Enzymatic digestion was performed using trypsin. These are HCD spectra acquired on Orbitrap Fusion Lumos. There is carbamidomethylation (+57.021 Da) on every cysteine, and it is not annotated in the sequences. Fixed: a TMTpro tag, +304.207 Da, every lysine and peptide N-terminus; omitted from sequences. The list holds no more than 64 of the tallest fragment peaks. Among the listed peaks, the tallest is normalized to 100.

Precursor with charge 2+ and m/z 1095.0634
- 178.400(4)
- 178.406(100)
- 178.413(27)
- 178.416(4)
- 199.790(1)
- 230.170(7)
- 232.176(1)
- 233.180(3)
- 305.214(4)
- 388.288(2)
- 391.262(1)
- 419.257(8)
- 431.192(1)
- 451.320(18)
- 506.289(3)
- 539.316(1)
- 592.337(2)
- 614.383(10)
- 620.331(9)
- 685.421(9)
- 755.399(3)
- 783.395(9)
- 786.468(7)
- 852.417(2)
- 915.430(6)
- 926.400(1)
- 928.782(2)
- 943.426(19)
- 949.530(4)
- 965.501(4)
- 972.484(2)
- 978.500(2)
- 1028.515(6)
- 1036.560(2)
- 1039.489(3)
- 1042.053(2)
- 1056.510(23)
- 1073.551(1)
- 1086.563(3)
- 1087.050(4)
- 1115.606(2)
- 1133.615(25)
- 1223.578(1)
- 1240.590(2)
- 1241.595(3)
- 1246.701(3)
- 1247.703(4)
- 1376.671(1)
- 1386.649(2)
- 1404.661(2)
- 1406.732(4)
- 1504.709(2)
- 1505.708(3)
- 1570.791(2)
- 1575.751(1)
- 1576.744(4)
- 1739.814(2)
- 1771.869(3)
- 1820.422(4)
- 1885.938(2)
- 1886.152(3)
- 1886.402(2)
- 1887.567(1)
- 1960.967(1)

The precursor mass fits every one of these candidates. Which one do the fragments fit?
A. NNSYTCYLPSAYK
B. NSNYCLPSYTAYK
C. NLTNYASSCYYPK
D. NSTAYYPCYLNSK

Answer: B (NSNYCLPSYTAYK). For the b and y ions, the match counts are 9 for A, 18 for B, 2 for C and 3 for D.

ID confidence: very strong
Annotation: intact tag at 305.214, a1 at 391.262, b1 at 419.257, y1 at 451.320, b2 at 506.289, a3 at 592.337, y2 at 614.383, b3 at 620.331, y3 at 685.421, a4 at 755.399, b4 at 783.395, y4 at 786.468, a5 at 915.430, b5-17 at 926.400, b5 at 943.426, y5 at 949.530, a6 at 1028.515, y6 at 1036.560, b6-17 at 1039.489, b6 at 1056.510, y7-18 at 1115.606, y7 at 1133.615, b8-17 at 1223.578, b8 at 1240.590, b8 13C at 1241.595, y8 at 1246.701, y8 13C at 1247.703, y9 at 1406.732, b10 at 1504.709, b10 13C at 1505.708, b11 at 1575.751